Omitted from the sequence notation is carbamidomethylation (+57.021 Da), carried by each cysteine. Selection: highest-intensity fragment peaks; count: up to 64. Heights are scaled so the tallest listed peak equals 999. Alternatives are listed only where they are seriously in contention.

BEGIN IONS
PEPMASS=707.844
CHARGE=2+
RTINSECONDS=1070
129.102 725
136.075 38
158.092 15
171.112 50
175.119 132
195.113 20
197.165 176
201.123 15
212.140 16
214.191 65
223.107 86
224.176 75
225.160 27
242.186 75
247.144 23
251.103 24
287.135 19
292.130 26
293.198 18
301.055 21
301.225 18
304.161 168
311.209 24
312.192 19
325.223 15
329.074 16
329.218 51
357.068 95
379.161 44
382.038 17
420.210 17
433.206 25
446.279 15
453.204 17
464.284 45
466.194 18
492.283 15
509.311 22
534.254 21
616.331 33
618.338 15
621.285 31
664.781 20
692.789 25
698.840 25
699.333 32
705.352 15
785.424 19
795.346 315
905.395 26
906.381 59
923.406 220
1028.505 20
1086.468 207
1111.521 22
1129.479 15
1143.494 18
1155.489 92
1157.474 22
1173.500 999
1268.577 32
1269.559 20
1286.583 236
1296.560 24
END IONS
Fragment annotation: 136.075 immonium Y; 158.092 y1-NH3; 175.119 y1; 201.123 IS internal; 214.191 a2; 223.107 SY-CO internal; 224.176 b2-H2O; 225.160 b2-NH3; 242.186 b2; 251.103 SY internal; 287.135 y2-NH3; 292.130 YQ internal; 301.225 a3; 304.161 y2; 311.209 b3-H2O; 312.192 b3-NH3; 329.218 b3; 379.161 SYQ internal; 433.206 y3; 453.204 y8-H2O²⁺; 464.284 a4; 466.194 SYQS internal; 492.283 b4; 534.254 y4; 621.285 y5; 698.840 parent-H2O²⁺; 699.333 parent-NH3²⁺; 795.346 y7; 905.395 y8-H2O; 906.381 y8-NH3; 923.406 y8; 1086.468 y9; 1111.521 b10; 1155.489 y10-H2O; 1173.500 y10; 1268.577 y11-H2O; 1269.559 y11-NH3; 1286.583 y11
Candidate peptides: {"KISYQSSSTEER": "99%"}
Formula: C58H95N17O24 | Theoretical neutral mass: 1413.6736 Da | Matched intensity: 70% | Cleavages seen: 10 of 11 | Observed mass: 1413.673 Da | Order not fixed by the main ion series: none

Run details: Taxon: Homo sapiens. Fragmented using HCD.